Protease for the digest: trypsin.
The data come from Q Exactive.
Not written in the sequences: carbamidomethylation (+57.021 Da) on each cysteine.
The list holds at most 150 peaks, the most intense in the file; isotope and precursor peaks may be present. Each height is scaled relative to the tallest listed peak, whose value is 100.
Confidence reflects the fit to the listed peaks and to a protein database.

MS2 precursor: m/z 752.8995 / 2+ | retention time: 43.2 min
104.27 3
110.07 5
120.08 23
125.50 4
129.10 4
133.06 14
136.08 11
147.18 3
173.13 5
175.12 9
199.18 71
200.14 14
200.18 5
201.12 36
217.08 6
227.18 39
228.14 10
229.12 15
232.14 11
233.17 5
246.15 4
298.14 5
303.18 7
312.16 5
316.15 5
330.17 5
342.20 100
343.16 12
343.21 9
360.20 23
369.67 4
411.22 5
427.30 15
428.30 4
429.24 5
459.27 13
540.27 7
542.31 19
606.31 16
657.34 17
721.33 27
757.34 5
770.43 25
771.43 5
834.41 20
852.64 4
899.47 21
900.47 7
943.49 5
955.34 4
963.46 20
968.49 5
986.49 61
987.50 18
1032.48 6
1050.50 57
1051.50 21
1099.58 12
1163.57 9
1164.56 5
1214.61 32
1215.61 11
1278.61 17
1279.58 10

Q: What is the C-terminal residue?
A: Arginine, i.e. R.

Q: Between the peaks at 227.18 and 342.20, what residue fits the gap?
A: gap=115.02; residue=aspartate (D); residue mass=115.03

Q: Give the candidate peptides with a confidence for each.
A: LLDISELDM(+15.99)VGAGR, probability 90%

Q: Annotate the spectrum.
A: 173.13: internal-IS-CO | 175.12: y1 | 199.18: a2 | 200.18: a2 isotope | 201.12: internal-IS | 217.08: internal-SE | 227.18: b2 | 228.14: internal-VGA | 229.12: internal-LD | 232.14: y2 | 298.14: internal-DIS-H2O | 303.18: y3 | 312.16: internal-ISE-H2O | 316.15: internal-DIS | 330.17: internal-ISE | 342.20: b3 | 343.21: b3 isotope | 360.20: y4 | 429.24: internal-LDIS | 459.27: y5 | 542.31: y6-CH4SO | 606.31: y6 | 657.34: y7-CH4SO | 721.33: y7 | 834.41: y8 | 899.47: b8 | 900.47: b8 isotope | 963.46: y9 | 986.49: y10-CH4SO | 987.50: y10-CH4SO isotope | 1032.48: y10-H2O | 1050.50: y10 | 1051.50: y10 isotope | 1099.58: y11-CH4SO | 1163.57: y11 | 1214.61: y12-CH4SO | 1215.61: y12-CH4SO isotope | 1278.61: y12

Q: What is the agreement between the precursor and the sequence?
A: Using the theoretical m/z of 752.8874, one obtains an error of +16.0 ppm.

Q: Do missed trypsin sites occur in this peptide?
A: No missed cleavages.

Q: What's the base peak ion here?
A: The peak at m/z 342.20 is assigned to b3, which represents the first 3 residues (LLD), charge 1+.